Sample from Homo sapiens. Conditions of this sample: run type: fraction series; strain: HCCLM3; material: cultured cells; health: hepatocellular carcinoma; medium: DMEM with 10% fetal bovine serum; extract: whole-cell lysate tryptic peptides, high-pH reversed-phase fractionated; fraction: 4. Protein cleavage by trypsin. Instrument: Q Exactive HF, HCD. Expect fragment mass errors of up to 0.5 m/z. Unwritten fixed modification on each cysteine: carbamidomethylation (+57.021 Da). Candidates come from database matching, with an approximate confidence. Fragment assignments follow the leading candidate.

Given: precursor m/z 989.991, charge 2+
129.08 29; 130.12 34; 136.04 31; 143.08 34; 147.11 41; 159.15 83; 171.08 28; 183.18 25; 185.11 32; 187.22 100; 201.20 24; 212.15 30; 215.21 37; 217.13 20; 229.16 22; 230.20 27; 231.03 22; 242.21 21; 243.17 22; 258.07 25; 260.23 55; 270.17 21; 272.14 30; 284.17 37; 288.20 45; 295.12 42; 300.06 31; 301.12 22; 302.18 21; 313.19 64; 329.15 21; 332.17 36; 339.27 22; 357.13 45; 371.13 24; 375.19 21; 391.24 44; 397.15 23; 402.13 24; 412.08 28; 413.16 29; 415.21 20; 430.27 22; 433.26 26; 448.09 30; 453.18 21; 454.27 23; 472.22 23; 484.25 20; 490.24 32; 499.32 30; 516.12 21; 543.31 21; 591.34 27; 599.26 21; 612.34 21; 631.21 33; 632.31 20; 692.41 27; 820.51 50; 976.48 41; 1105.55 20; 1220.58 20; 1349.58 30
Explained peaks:
| m/z | ion |
|---|---|
| 147.11 | y1 |
| 260.23 | y2 |
| 391.24 | y3 |
| 490.24 | y4 |
| 591.34 | y5 |
| 692.41 | y6 |
| 820.51 | y8 |
| 976.48 | y10 |
| 1105.55 | y11 |
| 1220.58 | y12 |
| 1349.58 | y13 |
| 143.08 | b2 |
| 230.20 | b3 |
| 129.08 | y1-H2O |
| 130.12 | y1-NH3 |
| 242.21 | y2-H2O |
| 243.17 | y2-NH3 |
| 472.22 | y4-H2O |
| 212.15 | b3-H2O |
| 313.19 | b4-H2O |
| 499.32 | b5-H2O |
| 612.34 | b6-H2O |
| 159.15 | imm(W) |
Best candidate: AASTWLEDEGVGATTVMLK
How sure: confident
Could also be: none
Elemental formula: C86H139N21O30S
Explained intensity: 41%
Protein match: Hypoxia up-regulated protein 1 (HYOU1, Q9Y4L1)
Residues: 777-795
Observed mass: 1977.967 Da
Cleavage: one end was not made by the enzyme
Order taken from the database: T4-L6, G10-V11, G12-A13